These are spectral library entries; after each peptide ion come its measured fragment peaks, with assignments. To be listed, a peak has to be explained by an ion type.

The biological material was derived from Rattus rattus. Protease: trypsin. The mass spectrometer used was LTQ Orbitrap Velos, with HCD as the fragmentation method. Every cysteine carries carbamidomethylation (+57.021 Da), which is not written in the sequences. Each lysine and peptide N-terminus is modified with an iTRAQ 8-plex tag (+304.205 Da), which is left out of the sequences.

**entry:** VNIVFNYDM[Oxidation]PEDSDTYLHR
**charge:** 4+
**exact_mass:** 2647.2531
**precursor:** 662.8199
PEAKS
- 110.072   33 H immonium
- 136.076   170 Y immonium
- 175.119   168 y1
- 199.108   44 PE-CO internal
- 217.097   41 M[Oxidation]P-CO internal
- 227.103   36 PE internal
- 245.093   31 M[Oxidation]P internal
- 250.119   52 NY-CO internal
- 262.119   132 FN internal
- 263.070   56 DM[Oxidation] internal
- 278.113   57 NY internal
- 279.099   38 YD internal
- 295.151   22 y2-NH3
- 305.210   73 cleaved tag
- 312.178   103 y2
- 342.131   43 PED internal
- 376.284   27 a1
- 393.142   47 NYD internal
- 404.279   269 b1
- 425.263   84 y3
- 426.135   34 YDM[Oxidation] internal
- 490.326   60 a2
- 518.322   1000 b2
- 523.193   25 YDM[Oxidation]P internal
- 544.189   22 PEDSD internal
- 588.330   51 y4
- 603.411   122 a3
- 616.781   64 y10^2
- 617.285   69 y10^2+i
- 631.406   526 b3
- 689.373   149 y5
- 730.473   130 b4
- 804.402   30 y6
- 891.434   115 y7
- 959.907   27 y15^2
- 1006.459   114 y8
- 1135.505   44 y9
- 1215.535   22 y10-NH3
- 1232.553   216 y10
$$$$
P(correct): 99%

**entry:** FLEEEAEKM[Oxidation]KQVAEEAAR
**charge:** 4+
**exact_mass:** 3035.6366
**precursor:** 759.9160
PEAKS
- 102.055   192 E immonium
- 159.103   170 y3^2
- 175.119   724 y1
- 305.210   352 cleaved tag
- 317.193   201 y3
- 424.281   113 a1
- 446.237   253 y4
- 452.279   741 b1
- 565.363   298 b2
- 575.284   120 y5
- 694.410   279 b3
- 743.917   513 prec-CH4SO^4
- 744.165   1000 prec-CH4SO^4+i
- 745.388   252 y7
- 823.454   190 b4
- 873.444   241 y8
- 952.489   153 b5
- 1152.579   119 b7
$$$$
P(correct): 99%